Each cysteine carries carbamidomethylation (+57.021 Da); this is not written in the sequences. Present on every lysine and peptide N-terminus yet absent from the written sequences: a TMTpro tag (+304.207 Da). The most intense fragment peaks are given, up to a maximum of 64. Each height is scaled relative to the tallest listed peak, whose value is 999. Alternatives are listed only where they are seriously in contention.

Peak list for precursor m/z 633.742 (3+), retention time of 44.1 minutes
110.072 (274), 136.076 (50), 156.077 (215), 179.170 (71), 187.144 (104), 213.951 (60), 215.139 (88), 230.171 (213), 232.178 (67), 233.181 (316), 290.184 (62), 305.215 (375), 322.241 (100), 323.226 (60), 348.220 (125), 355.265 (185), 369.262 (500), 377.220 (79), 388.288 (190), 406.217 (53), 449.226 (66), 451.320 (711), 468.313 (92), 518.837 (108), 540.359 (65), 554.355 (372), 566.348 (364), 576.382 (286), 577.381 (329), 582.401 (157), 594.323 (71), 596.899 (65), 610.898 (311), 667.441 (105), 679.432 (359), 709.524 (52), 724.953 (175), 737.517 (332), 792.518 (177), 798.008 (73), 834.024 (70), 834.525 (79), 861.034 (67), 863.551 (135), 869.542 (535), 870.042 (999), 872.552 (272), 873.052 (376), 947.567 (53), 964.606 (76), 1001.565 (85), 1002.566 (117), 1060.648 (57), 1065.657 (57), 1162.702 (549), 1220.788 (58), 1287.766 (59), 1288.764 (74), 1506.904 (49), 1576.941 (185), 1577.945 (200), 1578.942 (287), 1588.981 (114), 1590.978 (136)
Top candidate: KIEAGLIDK
Confidence in the match: 0.40
Not ruled out: IKEAGLIDK (prob. 0.30)
The peaks leave doubt about the order of one residue pair.
Observed mass: 1898.204 Da
Labelled peaks (best match): y1 (451.320) | y2 (566.348) | y3 (679.432) | y4 (792.518) | y8 (1162.702) | b1 (737.517) | b1(2+) (369.262) | b5(2+) (554.355) | b6 (1220.788) | b6(2+) (610.898) | b7(2+) (667.441) | b8(2+) (724.953) | a1 (709.524) | whole tag (305.215)

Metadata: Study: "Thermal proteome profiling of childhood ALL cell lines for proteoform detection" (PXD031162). Species sampled: Homo sapiens. Digestion enzyme: trypsin. Mass spectrometer: Q Exactive HF. Fragmentation method: HCD.